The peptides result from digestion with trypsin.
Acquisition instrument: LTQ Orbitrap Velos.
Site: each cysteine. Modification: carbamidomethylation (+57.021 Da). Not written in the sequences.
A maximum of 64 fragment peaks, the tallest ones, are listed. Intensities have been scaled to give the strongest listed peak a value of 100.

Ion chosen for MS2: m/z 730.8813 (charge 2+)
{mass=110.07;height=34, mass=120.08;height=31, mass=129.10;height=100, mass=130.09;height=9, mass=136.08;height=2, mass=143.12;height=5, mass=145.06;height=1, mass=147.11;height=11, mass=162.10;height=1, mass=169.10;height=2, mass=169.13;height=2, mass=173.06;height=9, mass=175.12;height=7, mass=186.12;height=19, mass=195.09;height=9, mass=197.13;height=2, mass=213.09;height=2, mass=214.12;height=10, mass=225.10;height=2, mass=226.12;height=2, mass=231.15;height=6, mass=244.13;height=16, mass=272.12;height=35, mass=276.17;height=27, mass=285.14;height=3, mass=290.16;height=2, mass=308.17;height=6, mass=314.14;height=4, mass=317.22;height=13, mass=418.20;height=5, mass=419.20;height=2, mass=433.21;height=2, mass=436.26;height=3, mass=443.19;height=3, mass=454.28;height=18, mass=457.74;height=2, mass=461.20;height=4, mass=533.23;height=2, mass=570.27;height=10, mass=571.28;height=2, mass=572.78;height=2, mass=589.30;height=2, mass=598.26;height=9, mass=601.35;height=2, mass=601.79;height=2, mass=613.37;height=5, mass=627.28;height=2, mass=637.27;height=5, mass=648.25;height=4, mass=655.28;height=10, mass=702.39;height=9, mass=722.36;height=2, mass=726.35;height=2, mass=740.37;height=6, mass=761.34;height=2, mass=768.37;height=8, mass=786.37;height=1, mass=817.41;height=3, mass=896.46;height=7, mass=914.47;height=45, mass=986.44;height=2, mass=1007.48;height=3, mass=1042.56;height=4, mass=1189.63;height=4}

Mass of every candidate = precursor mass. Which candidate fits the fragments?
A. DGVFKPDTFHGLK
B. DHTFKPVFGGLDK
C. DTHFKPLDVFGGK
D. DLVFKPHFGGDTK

Option: A; peptide: DGVFKPDTFHGLK. The number of matched b and y ions is 13 for A, 2 for B, 2 for C and 1 for D.

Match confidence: confident
What each peak is: 147.11 y1 +K; 317.22 y3 +GL; 454.28 y4 +H; 702.39 y6 +TF; 914.47 y8 +PD; 457.74 y8^2; 1042.56 y9 +K; 1189.63 y10 +F; 173.06 b2 +DG; 272.12 b3 +V; 419.20 b4 +F; 1007.48 b9; 572.78 b10^2 +H; 129.10 y1-18; 130.09 y1-17; 436.26 y4-18; 896.46 y8-18; 145.06 a2; 244.13 a3; 195.09 int(HG); 213.09 int(PD); 276.17 int(FK); 285.14 int(FH); 308.17 int(HGL); 314.14 int(PDT); 461.20 int(PDTF); 598.26 int(PDTFH); 655.28 int(PDTFHG); 110.07 H immonium; 120.08 F immonium